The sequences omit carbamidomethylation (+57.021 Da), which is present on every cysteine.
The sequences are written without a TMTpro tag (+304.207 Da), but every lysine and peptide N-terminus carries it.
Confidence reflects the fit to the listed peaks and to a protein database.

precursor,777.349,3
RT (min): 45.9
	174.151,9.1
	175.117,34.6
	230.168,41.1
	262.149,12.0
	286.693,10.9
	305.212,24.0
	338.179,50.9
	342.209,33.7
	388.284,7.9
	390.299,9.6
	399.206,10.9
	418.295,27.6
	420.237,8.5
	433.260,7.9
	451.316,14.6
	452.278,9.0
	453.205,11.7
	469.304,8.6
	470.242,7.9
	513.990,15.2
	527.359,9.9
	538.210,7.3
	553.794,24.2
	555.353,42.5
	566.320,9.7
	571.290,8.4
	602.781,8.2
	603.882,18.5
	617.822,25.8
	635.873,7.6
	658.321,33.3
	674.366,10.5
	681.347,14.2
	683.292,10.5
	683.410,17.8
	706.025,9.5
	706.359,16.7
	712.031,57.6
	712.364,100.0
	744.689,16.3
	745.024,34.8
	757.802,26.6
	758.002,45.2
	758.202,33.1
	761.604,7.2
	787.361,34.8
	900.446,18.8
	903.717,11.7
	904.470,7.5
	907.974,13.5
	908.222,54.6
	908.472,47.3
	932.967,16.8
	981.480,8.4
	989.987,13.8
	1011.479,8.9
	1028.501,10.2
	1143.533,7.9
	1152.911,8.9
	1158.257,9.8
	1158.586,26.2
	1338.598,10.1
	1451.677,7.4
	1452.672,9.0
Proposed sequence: LHQLS[Phospho]GS[Phospho]DQLESTAHSR (65%) / LHQIS[Phospho]GS[Phospho]DQLESTAHSR (30%)
Precursor neutral mass: 2329.025 Da
What each peak is, taking the likeliest candidate:
- b2, 555.353
- y7, 787.361
- precursor-H3PO4(3+) 13C, 745.024
- y1, 175.117
- b3(2+), 342.209
- y6, 658.321
- b1, 418.295
- tag ion, 305.212
- y8, 900.446
- b3, 683.410
- precursor-H3PO4(3+), 744.689
- y2, 262.149
- y3, 399.206
- y9, 1028.501
- a2, 527.359
- a1, 390.299
- y9-NH3, 1011.479
- y5, 571.290
- b8-H3PO4(2+), 602.781
- b5-H3PO4(2+), 433.260
- y4, 470.242
- y10, 1143.533

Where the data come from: Species listed for the study: Homo sapiens and Bos taurus. Recorded for this sample: strain: Expi293; material: cell line tryptic peptides; treatment: pooled quench conditions; extract: phosphopeptide enriched (Zr IMAC); pooled channels: Tris, hydroxylamine, methylamine quench. The enzyme used for digestion was trypsin. The instrument was Orbitrap Ascend, and the fragmentation method was HCD.